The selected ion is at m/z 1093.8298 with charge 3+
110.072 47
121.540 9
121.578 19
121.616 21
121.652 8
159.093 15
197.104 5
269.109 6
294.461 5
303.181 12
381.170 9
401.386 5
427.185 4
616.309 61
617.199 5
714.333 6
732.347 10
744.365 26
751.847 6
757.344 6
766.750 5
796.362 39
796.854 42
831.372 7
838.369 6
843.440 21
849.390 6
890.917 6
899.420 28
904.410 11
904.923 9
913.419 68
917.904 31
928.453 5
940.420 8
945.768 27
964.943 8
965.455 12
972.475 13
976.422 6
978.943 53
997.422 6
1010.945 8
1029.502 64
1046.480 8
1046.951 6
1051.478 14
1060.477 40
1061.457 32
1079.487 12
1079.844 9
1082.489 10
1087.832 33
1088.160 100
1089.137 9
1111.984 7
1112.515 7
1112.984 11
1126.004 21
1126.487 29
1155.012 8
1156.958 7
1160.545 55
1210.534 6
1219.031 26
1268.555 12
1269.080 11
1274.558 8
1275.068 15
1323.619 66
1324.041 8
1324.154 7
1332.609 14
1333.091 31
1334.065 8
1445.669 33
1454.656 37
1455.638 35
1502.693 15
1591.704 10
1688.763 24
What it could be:
* ETVDMRPVETTADGWHMYMGEVQPSEAGR, 99%
Theoretical neutral mass: 3278.4431 Da
Precursor mass error: +7.5 ppm
Intensity explained: 71%
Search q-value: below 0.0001
Protein match: Alpha-glucan phosphorylase (C3Y92_19675, A0A4P6HPV6)
Protein positions: 799-827
Peak labels: 303.181: y3 | 616.309: y6 | 744.365: y7 | 843.440: y8 | 972.475: y9 | 1029.502: y10 | 1160.545: y11 | 1323.619: y12 | 1454.656: y13 | 1591.704: y14 | 796.362: y14(2+) | 917.904: y16(2+) | 1010.945: y18(2+) | 1061.457: y19(2+) | 1111.984: y20(2+) | 1274.558: y23(2+) | 732.347: b6 | 928.453: b8 | 1445.669: b13 | 1502.693: b14 | 751.847: b14(2+) | 1688.763: b15 | 913.419: b16(2+) | 978.943: b17(2+) | 1060.477: b18(2+) | 1126.004: b19(2+) | 1219.031: b21(2+) | 1268.555: b22(2+) | 1332.609: b23(2+) | 427.185: b4-H2O | 714.333: b6-H2O | 904.410: b16-H2O(2+) | 904.923: b16-NH3(2+) | 1051.478: b18-H2O(2+) | 1210.534: b21-NH3(2+) | 1324.041: b23-NH3(2+) | 1087.832: precursor-H2O(3+) | 1088.160: precursor-NH3(3+) | 269.109: internal-HM | 381.170: internal-GWH | 110.072: immonium H | 159.093: immonium W | 1275.068: y23(2+) M+1

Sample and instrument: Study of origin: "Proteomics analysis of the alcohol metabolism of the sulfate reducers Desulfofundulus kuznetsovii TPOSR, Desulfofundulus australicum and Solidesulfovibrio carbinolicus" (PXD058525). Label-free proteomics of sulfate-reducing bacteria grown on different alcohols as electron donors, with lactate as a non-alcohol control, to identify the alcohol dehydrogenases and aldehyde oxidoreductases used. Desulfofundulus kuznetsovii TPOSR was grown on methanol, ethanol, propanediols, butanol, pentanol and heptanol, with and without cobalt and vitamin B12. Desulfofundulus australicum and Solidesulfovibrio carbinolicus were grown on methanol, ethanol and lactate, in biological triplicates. The peptides come from proteins digested with trypsin. These are HCD spectra acquired on Orbitrap Exploris 480.